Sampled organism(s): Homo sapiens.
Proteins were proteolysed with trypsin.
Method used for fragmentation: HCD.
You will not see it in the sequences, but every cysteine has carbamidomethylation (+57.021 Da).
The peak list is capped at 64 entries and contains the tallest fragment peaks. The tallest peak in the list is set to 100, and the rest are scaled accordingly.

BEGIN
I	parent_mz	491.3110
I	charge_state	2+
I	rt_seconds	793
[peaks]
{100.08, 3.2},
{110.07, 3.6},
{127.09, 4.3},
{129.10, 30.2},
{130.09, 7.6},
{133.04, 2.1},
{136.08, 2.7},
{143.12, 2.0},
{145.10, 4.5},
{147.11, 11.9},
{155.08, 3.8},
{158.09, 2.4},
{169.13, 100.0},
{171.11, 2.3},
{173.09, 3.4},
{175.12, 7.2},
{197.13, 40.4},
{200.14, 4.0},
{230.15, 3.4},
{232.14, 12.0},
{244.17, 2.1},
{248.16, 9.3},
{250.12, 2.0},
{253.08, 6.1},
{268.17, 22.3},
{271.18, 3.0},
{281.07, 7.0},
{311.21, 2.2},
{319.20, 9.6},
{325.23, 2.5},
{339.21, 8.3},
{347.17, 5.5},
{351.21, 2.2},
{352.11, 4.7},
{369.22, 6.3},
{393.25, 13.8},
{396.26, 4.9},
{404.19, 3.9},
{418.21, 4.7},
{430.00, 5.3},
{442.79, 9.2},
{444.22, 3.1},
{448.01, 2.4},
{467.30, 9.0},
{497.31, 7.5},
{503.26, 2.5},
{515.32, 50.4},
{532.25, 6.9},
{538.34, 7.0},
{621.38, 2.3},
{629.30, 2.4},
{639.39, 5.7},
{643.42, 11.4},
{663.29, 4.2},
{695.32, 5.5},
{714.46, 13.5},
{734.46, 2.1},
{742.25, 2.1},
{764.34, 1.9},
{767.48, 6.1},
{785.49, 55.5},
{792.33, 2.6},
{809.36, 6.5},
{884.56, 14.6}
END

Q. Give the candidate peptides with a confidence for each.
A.
1. PVAAKPVATK (almost certain)

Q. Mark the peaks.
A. a2 at 169.13 | y8 at 785.49 | y5 at 515.32 | b2 at 197.13 | y1-H2O at 129.10 | b3 at 268.17 | y9 at 884.56 | y8²⁺ at 393.25 | y7 at 714.46 | y1 at 147.11 | y6 at 643.42 | y3 at 319.20 | y2 at 248.16 | y9²⁺ at 442.79 | b5 at 467.30 | b4 at 339.21 | y1-NH3 at 130.09 | y5-H2O at 497.31 | internal-PVAT at 369.22 | y8-H2O at 767.48 | internal-AKPV at 396.26 | internal-AT-CO at 145.10 | internal-AK at 200.14 | internal-AT-H2O at 155.08 | internal-AT at 173.09 | y2-H2O at 230.15 | internal-AAK at 271.18 | internal-KPV at 325.23 | internal-VA at 171.11 | a4 at 311.21 | b8 at 734.46 | internal-VA-CO at 143.12